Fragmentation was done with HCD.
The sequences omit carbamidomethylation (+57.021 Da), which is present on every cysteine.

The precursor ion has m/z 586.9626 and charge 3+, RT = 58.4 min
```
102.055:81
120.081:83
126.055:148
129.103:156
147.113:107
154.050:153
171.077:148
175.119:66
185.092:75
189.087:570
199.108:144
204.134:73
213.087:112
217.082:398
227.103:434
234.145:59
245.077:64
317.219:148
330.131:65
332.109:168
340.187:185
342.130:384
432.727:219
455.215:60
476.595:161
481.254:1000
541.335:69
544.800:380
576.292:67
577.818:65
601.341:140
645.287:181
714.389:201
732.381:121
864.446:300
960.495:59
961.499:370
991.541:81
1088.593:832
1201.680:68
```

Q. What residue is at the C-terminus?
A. K (lysine).

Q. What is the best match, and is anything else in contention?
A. SEDPELPYMRPPLSK (0.99)

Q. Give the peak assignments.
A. Imm-E = 102.055 | y1-18 = 129.103 | y1 = 147.113 | a2 = 189.087 | b2 = 217.082 | y2 = 234.145 | b3 = 332.109 | internal-PEL = 340.187 | internal-EDP = 342.130 | internal-DPEL = 455.215 | y12(3+) = 476.595 | y5 = 541.335 | y9(2+) = 544.800 | y10(2+) = 601.341 | y12(2+) = 714.389 | y8 = 991.541 | y9 = 1088.593 | y10 = 1201.680